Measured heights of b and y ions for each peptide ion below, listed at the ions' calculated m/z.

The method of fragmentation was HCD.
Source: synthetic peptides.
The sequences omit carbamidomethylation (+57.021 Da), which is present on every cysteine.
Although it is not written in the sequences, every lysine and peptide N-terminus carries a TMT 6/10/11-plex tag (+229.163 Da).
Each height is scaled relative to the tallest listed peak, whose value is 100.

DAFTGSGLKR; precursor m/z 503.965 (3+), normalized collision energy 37
"175.119","64" [y1]
"345.197","45" [b1]
"416.234","45" [b2]
"423.772","18" [y6^2]
"474.295","9" [y7^2]
"547.830","18" [y8^2]
"563.303","55" [b3]
"583.348","100" [y9^2]
"664.350","18" [b4]
"668.387","73" [b9^2]
"721.372","18" [b5]
"865.425","27" [b7]
"947.584","9" [y7]
"978.509","9" [b8]

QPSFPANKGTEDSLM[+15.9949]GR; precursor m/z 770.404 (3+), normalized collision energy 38
"120.081","5" [immonium F]
"175.119","11" [y1]
"232.140","5" [y2]
"358.229","100" [b1]
"455.282","2" [b2]
"542.314","9" [b3]
"579.292","13" [y5]
"664.890","7" [b8^2]
"689.382","18" [b4]
"693.401","4" [b9^2]
"743.925","4" [b10^2]
"808.446","5" [b11^2]
"810.914","7" [y13^2]
"857.472","5" [b6]
"865.959","27" [b12^2]
"884.448","2" [y14^2]
"909.475","11" [b13^2]
"927.964","2" [y15^2]
"966.017","5" [b14^2]
"976.491","15" [y16^2]
"981.431","2" [y9]

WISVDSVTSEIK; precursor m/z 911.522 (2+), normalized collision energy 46
"376.276","51" [y1]
"416.250","100" [b1]
"489.360","21" [y2]
"529.334","31" [b2]
"616.366","21" [b3]
"705.434","7" [y4]
"715.434","3" [b4]
"806.482","5" [y5]
"830.461","18" [b5]
"917.493","5" [b6]
"992.583","2" [y7]

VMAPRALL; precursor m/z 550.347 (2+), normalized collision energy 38
"132.102","12" [y1]
"245.186","17" [y2]
"329.239","50" [b1]
"392.739","74" [b5^2]
"428.257","20" [b6^2]
"460.279","36" [b2]
"472.324","2" [y4]
"484.799","21" [b7^2]
"531.316","100" [b3]
"569.377","19" [y5]
"628.369","2" [b4]
"640.414","13" [y6]
"771.455","43" [y7]
"784.470","1" [b5]

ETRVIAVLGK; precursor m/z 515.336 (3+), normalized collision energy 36
"273.694","6" [y3^2]
"308.684","49" [b3^2]
"358.219","11" [b4^2]
"359.213","18" [b1]
"376.276","23" [y1]
"414.761","15" [b5^2]
"433.297","100" [y2]
"450.279","26" [b6^2]
"460.260","4" [b2]
"499.813","26" [b7^2]
"546.381","85" [y3]
"556.355","15" [b8^2]
"584.866","5" [b9^2]
"593.398","40" [y9^2]
"616.362","3" [b3]
"645.450","31" [y4]
"715.430","2" [b4]
"716.487","30" [y5]
"828.514","3" [b5]
"829.571","14" [y6]
"899.551","9" [b6]
"928.639","7" [y7]
"998.620","12" [b7]
"1111.704","5" [b8]
"1185.788","2" [y9]

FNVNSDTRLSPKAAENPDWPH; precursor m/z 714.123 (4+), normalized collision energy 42
"156.077","100" [y1]
"253.130","53" [y2]
"377.239","15" [b1]
"439.209","2" [y3]
"491.282","24" [b2]
"582.304","3" [b8^2]
"590.350","10" [b3]
"606.681","1" [b12^3]
"630.360","3" [b13^3]
"654.039","4" [b14^3]
"682.362","2" [b10^2]
"697.053","7" [b15^3]
"704.393","7" [b4]
"735.067","10" [b16^3]
"767.418","2" [b17^3]
"791.425","4" [b5]
"805.760","10" [b18^3]
"906.452","29" [b6]
"945.036","1" [b13^2]
"1007.500","2" [b7]
"1045.076","1" [b15^2]

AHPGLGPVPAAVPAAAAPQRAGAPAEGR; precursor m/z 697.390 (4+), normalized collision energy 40
"175.119","8" [y1]
"219.637","2" [b2^2]
"232.140","20" [y2]
"268.163","6" [b3^2]
"296.674","37" [b4^2]
"301.207","12" [b1]
"353.216","8" [b5^2]
"381.727","48" [b6^2]
"430.253","11" [b7^2]
"438.266","60" [b2]
"479.787","28" [b8^2]
"529.273","5" [y5]
"535.319","1" [b3]
"555.294","8" [y11^2]
"563.832","8" [b10^2]
"590.813","3" [y12^2]
"592.340","10" [b4]
"599.351","4" [b11^2]
"626.331","5" [y13^2]
"657.331","3" [y7]
"661.850","12" [y14^2]
"697.368","15" [y15^2]
"705.424","11" [b5]
"728.369","6" [y8]
"745.895","100" [y16^2]
"762.446","23" [b6]
"795.429","10" [y17^2]
"830.948","11" [y18^2]
"859.499","2" [b7]
"866.466","9" [y19^2]
"914.992","61" [y20^2]
"958.567","13" [b8]
"964.527","5" [y21^2]
"1041.564","3" [y23^2]
"1109.581","2" [y11]
"1197.694","3" [b11]
"1490.782","3" [y16]

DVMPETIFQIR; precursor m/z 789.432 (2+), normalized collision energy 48
"175.119","28" [y1]
"288.203","5" [y2]
"345.197","100" [b1]
"444.266","37" [b2]
"563.330","3" [y4]
"575.306","35" [b3]
"672.359","2" [b4]
"676.414","1" [y5]
"777.462","3" [y6]
"801.401","10" [b5]
"902.449","5" [b6]
"1003.557","2" [y8]
"1233.666","2" [y10]